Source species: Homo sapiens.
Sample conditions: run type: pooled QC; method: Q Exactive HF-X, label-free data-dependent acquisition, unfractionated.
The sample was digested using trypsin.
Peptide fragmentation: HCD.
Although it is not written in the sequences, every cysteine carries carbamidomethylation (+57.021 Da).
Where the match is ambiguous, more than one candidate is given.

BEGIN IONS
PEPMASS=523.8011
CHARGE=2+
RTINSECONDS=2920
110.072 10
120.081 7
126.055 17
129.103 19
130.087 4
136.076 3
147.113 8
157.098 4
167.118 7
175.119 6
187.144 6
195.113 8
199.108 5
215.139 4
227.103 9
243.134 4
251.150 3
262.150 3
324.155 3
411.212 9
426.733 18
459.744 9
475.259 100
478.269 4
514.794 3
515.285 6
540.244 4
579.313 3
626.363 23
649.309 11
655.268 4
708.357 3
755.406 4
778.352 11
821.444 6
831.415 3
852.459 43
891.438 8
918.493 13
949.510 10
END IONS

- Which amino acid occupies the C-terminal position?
  That is lysine (K).

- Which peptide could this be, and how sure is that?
  KPLETPSFK, probability 99%

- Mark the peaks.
  120.081 [imm(F)], 129.103 [y1-H2O], 130.087 [y1-NH3], 147.113 [y1], 459.744 [y8++], 478.269 [y4], 514.794 [parent-H2O++], 515.285 [parent-NH3++], 579.313 [y5], 708.357 [y6], 821.444 [y7], 918.493 [y8]

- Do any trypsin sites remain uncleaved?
  No.

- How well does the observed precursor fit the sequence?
  The error is +6.5 ppm, given a calculated m/z of 523.7977.

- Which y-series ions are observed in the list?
  y1, y4, y5, y6, y7 and y8.